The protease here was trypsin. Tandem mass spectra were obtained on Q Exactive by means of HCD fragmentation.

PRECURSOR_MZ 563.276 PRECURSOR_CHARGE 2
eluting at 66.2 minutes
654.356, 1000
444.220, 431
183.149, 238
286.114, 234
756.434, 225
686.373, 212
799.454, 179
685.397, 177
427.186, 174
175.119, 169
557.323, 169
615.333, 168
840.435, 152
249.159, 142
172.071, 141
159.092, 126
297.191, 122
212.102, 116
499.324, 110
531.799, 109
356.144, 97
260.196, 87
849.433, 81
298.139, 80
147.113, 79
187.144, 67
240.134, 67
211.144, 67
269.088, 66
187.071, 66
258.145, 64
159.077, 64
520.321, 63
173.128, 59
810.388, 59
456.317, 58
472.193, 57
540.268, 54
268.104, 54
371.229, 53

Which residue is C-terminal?
R, arginine.

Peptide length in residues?
The peptide is 10 residues long.

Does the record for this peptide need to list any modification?
No modifications to list.

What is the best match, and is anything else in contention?
NGNWPIPGDR [confident, 98%]

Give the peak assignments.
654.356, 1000 y6
444.220, 431 y4
183.149, 238 int PI-CO
286.114, 234 b3
756.434, 225 n/a
686.373, 212 n/a
799.454, 179 n/a
685.397, 177 n/a
427.186, 174 n/a
175.119, 169 y1
557.323, 169 n/a
615.333, 168 n/a
840.435, 152 y7
249.159, 142 n/a
172.071, 141 b2
159.092, 126 immonium W
297.191, 122 n/a
212.102, 116 n/a
499.324, 110 n/a
531.799, 109 n/a
356.144, 97 n/a
260.196, 87 n/a
849.433, 81 n/a
298.139, 80 n/a
147.113, 79 n/a
187.144, 67 n/a
240.134, 67 n/a
211.144, 67 int PI
269.088, 66 b3-NH3
187.071, 66 n/a
258.145, 64 n/a
159.077, 64 n/a
520.321, 63 n/a
173.128, 59 n/a
810.388, 59 n/a
456.317, 58 n/a
472.193, 57 b4
540.268, 54 n/a
268.104, 54 b3-H2O
371.229, 53 n/a
Further peaks fit a co-eluting peptide: GVTIASGGVLPR/2 at m/z 563.83, with b3 258.145, b4 371.229, y7 685.397, y8 756.434